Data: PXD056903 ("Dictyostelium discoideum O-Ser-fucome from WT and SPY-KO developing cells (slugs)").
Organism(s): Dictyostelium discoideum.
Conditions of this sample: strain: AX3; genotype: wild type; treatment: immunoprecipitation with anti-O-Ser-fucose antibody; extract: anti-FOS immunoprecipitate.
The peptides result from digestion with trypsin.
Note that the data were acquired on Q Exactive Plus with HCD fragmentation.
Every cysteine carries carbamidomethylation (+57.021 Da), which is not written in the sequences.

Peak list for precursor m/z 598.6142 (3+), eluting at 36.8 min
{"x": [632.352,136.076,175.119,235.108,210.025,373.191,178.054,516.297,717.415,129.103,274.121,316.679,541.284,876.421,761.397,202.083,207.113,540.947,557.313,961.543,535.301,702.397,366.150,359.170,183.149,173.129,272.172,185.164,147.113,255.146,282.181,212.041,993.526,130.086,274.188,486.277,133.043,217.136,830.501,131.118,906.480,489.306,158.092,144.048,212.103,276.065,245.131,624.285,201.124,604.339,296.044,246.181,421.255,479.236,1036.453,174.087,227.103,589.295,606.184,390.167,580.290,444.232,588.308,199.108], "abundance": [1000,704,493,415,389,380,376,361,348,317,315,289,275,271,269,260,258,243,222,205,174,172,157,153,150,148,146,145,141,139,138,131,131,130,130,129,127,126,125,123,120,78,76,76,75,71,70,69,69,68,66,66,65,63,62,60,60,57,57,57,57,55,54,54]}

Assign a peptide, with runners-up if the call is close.
LCVLASNCDEPNFVR (0.99)

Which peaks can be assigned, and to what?
imm C(cam) (133.043), y1-17 (158.092), y1 (175.119), b2 (274.121), y2 (274.188), y5^2 (316.679), int PNF (359.170), b3 (373.191), y3 (421.255), int CVLA (444.232), b4 (486.277), y4 (535.301), b5 (557.313), y5 (632.352), y6 (761.397), y7 (876.421), y8 (1036.453)
Probably co-isolated: YAMILDSGVVK/2 at m/z 598.32, with y1 (147.113), b2 (235.108), y2 (246.181), b3 (366.150), b4 (479.236), y5 (489.306), y7 (717.415), y8 (830.501), y9 (961.543)